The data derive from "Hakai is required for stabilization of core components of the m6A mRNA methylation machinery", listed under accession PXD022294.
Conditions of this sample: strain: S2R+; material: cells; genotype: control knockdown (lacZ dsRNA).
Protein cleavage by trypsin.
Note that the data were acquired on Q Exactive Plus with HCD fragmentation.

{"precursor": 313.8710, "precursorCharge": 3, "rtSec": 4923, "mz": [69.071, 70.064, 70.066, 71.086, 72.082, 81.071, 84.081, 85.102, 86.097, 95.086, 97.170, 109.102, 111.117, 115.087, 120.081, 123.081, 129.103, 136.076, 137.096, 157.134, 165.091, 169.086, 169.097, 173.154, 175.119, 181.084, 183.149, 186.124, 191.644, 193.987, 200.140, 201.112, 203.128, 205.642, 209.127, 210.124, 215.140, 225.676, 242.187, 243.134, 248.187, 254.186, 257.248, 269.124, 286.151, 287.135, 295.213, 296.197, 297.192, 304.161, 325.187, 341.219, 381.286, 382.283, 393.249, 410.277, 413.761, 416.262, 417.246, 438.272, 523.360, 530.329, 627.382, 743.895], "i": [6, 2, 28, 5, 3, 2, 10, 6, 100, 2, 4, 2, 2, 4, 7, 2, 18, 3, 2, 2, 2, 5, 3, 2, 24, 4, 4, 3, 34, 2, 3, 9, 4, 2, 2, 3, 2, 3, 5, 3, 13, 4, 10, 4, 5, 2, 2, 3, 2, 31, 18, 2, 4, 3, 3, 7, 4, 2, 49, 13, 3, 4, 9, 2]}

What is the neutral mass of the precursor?
938.591 Da, obtained as 3 × (m/z − 1.00728).

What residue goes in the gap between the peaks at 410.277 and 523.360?
A difference of 113.083 is observed; it matches leucine or isoleucine (L/I), residue mass 113.084.

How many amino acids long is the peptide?
Its length is 8 residues.

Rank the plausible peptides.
{"IKAPLLER": "almost certain, 99%"}

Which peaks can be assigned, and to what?
| m/z | ion |
|---|---|
| 70.066 | imm(P) |
| 84.081 | imm(K-NH3) |
| 86.097 | imm(L/I) |
| 169.097 | internal-AP |
| 175.119 | y1 |
| 200.140 | internal-KA |
| 205.642 | b4++ |
| 209.127 | y3++ |
| 215.140 | internal-LE-CO |
| 242.187 | b2 |
| 243.134 | internal-LE |
| 286.151 | y2-H2O |
| 287.135 | y2-NH3 |
| 295.213 | b3-H2O |
| 296.197 | b3-NH3 |
| 297.192 | internal-KAP |
| 304.161 | y2 |
| 382.283 | a4 |
| 393.249 | b4-NH3 |
| 410.277 | b4 |
| 413.761 | y7++ |
| 417.246 | y3 |
| 523.360 | b5 |
| 530.329 | y4 |
| 627.382 | y5 |

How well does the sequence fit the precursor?
-0.1 ppm, based on a calculated m/z of 313.8710.

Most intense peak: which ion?
The peak at m/z 86.097 belongs to imm(L/I), i.e. the immonium ion of leucine or isoleucine.

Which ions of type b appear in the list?
b2, b4 and b5.

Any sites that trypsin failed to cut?
Yes; the enzyme missed 1, after K2.